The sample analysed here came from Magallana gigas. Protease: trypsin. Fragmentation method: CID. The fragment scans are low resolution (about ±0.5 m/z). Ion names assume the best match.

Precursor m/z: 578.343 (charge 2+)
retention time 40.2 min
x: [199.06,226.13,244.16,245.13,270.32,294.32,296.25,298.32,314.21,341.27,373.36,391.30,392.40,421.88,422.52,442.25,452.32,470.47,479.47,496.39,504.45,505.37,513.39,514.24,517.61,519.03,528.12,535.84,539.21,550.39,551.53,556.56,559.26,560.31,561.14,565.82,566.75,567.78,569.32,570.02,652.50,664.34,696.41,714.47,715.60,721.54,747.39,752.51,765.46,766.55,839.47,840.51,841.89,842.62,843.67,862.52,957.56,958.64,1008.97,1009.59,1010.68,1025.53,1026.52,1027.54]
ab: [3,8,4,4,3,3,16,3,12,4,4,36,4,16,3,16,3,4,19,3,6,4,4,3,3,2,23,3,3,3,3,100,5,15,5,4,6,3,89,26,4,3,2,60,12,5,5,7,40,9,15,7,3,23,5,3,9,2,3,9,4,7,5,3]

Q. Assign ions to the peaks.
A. parent-H2O++ (569.32), y6 (714.47), b7 (765.46), y3 (391.30), y7 (842.62), y9++ (528.12), y8++ (479.47), y7++ (421.88), b3-H2O (296.25), b4 (442.25), b3 (314.21), y6 isotope (715.60), b7 isotope (766.55), b9 (1009.59), y8 (957.56), y4 (504.45), y7 isotope (843.67), b7-H2O (747.39), y3 isotope (392.40), b6 (652.50), b9 isotope (1010.68), y2 (294.32), b2 (199.06), b5 (539.21), b8 (862.52), y8 isotope (958.64)

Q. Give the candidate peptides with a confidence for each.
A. TPDKPILPFK (very strong)

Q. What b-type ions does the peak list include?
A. b2, b3, b4, b5, b6, b7, b8 and b9.